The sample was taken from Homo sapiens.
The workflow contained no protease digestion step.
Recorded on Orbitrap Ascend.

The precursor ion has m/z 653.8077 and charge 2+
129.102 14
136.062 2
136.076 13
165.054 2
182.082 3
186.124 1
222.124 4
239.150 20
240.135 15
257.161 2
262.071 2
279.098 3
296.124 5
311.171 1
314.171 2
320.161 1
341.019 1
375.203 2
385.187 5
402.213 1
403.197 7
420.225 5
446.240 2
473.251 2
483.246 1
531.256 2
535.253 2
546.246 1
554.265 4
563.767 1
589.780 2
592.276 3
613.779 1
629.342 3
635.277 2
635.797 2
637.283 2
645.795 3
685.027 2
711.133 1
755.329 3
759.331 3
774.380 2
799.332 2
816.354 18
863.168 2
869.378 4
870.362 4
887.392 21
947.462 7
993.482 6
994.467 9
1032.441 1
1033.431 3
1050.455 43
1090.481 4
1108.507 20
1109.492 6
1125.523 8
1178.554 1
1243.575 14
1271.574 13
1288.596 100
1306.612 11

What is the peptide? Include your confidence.
1. QKYAGKDGYNY (confidence 99%)

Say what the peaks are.
182.08  y1
296.12  y2
759.33  y6
816.35  y7
887.39  y8
1050.46  y9
1178.55  y10
589.78  y10^2
257.16  b2
420.23  b3
1125.52  b10
279.10  y2-NH3
799.33  y7-NH3
869.38  y8-H2O
870.36  y8-NH3
1032.44  y9-H2O
1033.43  y9-NH3
239.15  b2-H2O
240.14  b2-NH3
402.21  b3-H2O
403.20  b3-NH3
473.25  b4-H2O
531.26  b5-NH3
774.38  b7-NH3
993.48  b9-H2O
994.47  b9-NH3
1108.51  b10-NH3
554.27  b10-H2O^2
1306.61  precursor
186.12  GK internal
136.08  imm. Y

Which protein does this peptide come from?
Protein S100-A11 (S100A11, P31949), residues 22 to 32.

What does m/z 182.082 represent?
Ion: y1. m/z: 182.082. Corresponds to the last residue (Y), charge 1+.

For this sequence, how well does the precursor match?
Referenced to the computed m/z of 653.8068, the error is +1.4 ppm.